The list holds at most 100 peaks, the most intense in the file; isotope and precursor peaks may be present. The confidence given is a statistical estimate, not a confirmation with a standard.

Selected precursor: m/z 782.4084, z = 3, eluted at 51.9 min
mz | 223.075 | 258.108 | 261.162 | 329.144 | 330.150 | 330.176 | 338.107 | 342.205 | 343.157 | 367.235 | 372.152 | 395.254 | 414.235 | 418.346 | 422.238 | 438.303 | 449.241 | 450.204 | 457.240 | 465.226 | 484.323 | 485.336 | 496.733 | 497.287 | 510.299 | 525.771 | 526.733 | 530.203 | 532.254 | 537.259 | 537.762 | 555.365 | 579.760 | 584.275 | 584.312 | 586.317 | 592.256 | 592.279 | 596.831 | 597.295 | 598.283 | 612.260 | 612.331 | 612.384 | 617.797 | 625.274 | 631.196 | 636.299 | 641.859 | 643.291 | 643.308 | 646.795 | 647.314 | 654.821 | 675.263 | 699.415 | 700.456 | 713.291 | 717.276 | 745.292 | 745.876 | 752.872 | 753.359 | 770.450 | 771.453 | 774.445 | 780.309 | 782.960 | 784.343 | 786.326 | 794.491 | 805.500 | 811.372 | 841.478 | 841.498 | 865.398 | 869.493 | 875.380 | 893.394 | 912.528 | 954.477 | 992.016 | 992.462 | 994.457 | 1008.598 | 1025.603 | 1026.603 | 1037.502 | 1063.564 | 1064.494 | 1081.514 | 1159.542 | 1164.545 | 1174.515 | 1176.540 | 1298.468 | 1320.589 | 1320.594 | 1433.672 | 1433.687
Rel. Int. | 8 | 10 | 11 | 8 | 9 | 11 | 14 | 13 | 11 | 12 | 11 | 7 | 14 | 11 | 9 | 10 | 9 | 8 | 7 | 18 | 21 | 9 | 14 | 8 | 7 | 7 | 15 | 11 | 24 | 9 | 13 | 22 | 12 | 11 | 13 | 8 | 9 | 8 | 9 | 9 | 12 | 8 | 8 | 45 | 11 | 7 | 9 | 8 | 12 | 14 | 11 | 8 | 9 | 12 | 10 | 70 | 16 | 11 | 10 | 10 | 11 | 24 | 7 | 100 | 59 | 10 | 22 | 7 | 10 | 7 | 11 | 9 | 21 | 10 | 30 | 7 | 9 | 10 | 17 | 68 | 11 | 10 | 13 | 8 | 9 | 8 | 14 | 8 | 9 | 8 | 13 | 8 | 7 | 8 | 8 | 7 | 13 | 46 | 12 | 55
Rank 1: YSLEGDDIVAEQIAAASGAPLVR, probability 99%
Modifications: none | Molecular formula: C102H165N27O36 | Precursor mass error: +5.2 ppm | Matched intensity: 43% | Backbone bonds with an ion: 12 of 22 | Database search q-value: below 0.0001 | Protein match: Porphyromonas-type peptidyl-arginine deiminase (CCNA_00211, A0A0H3C5E1) | Precursor neutral mass: 2344.203 Da | Order not fixed by the main ion series: Y1-D7, E11-Q12, P20-R23
Identified fragments: y8 (770.450); y7 (699.415); y10 (912.528); y8 13C (771.453); b13 (1433.687); b12 (1320.594); y6 (612.384); y9 (841.498); y5 (555.365); b7 (780.309); y4 (484.323); b8 (893.394); b9 (992.462); y13++ (641.859); y16-H2O++ (774.445); b8-H2O (875.380); y11-NH3 (1008.598); int(AEQ) (329.144); y11 (1025.603); b11-H2O (1174.515); a8 (865.398)

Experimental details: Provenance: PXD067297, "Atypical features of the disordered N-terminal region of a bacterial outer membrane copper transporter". Source organism: Caulobacter vibrioides NA1000. The sample: strain: NA1000; medium: PYE. For digestion, trypsin was used. Spectra from timsTOF Pro.